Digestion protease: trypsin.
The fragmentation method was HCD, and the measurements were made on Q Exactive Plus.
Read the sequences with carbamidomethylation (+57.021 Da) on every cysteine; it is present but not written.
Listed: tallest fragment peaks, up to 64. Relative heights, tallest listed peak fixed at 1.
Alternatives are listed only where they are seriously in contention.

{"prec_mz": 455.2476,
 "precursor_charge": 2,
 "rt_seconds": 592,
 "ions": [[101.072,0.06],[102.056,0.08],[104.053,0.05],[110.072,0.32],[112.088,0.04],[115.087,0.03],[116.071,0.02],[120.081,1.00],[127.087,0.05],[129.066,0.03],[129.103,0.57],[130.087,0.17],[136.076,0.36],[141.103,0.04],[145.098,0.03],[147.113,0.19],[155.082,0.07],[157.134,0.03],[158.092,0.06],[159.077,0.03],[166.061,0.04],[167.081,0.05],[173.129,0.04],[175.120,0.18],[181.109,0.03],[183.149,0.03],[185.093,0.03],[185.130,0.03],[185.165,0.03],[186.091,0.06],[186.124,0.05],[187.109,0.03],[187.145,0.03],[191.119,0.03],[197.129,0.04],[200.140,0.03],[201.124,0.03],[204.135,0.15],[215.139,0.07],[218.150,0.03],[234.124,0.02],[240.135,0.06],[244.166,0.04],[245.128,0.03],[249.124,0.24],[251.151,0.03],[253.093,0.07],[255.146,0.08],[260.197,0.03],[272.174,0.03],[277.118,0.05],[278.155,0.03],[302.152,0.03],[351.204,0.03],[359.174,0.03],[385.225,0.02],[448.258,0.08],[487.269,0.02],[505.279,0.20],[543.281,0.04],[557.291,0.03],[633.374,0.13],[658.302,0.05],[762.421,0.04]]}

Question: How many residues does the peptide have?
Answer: Length: 8 residues.

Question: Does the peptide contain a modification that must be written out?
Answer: No, nothing to report.

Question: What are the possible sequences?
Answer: FEKGPFGK (confident, 99%)

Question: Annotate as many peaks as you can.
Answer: 102.056 [immonium E], 120.081 [immonium F], 127.087 [int(GP-CO)], 129.103 [y1-H2O], 130.087 [y1-NH3], 147.113 [y1], 155.082 [int(GP)], 186.124 [y2-H2O], 187.109 [y2-NH3], 204.135 [y2], 245.128 [int(PF)], 249.124 [a2], 277.118 [b2], 302.152 [int(GPF)], 351.204 [y3], 359.174 [int(GPFG)], 448.258 [y4], 505.279 [y5], 633.374 [y6], 762.421 [y7]

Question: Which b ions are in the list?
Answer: b2.

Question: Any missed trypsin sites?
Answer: Yes; the enzyme missed 1, after K3.

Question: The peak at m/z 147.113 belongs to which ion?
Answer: For m/z 147.113, the assignment is y1: the last residue (K), charge 1+.